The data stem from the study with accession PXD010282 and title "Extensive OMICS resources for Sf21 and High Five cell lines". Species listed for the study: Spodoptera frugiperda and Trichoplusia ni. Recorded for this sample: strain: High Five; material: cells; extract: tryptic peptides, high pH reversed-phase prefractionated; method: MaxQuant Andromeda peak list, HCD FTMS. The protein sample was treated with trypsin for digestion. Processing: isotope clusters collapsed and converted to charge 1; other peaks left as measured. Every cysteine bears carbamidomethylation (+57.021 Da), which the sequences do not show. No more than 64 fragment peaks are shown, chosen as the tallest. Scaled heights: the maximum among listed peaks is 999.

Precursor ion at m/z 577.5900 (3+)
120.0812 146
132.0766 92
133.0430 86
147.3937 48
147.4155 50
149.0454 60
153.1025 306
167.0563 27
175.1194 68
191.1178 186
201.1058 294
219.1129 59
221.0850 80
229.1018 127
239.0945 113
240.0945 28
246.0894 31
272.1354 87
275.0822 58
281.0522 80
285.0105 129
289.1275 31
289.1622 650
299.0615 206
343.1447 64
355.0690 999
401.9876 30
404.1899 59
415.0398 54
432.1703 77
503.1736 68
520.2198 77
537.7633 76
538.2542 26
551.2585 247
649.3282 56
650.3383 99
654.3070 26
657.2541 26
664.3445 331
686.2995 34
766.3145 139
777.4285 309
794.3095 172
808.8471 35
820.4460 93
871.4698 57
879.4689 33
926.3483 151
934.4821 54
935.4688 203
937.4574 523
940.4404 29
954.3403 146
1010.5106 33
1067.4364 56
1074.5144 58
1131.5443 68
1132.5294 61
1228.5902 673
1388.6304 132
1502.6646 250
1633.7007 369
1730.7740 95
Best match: PMNCPGHCLLFDNR (60%); or PMNCPGHCLIFDNR (40%)
These differ only by I and L, which have the same mass.
Measured neutral mass: 1729.748 Da
Peak annotations for the leading candidate: 1228.5902 = y10; 289.1622 = y2; 937.4574 = y7; 1633.7007 = y13; 664.3445 = y5; 777.4285 = y6; 201.1058 = a2; 1502.6646 = y12; 551.2585 = y4; 794.3095 = b7; 926.3483 = a8; 120.0812 = Imm-F; 954.3403 = b8; 766.3145 = a7; 1388.6304 = y11; 229.1018 = b2; 272.1354 = y2-NH3; 133.0430 = Imm-C(cam); 537.7633 = y8²⁺; 503.1736 = b4; 1131.5443 = y9; 175.1194 = y1; 343.1447 = b3; 404.1899 = y3; 275.0822 = int NC; 1074.5144 = y8; 1067.4364 = b9; 808.8471 = y13-NH3²⁺; 686.2995 = y11-NH3²⁺; 246.0894 = int MN; 657.2541 = b6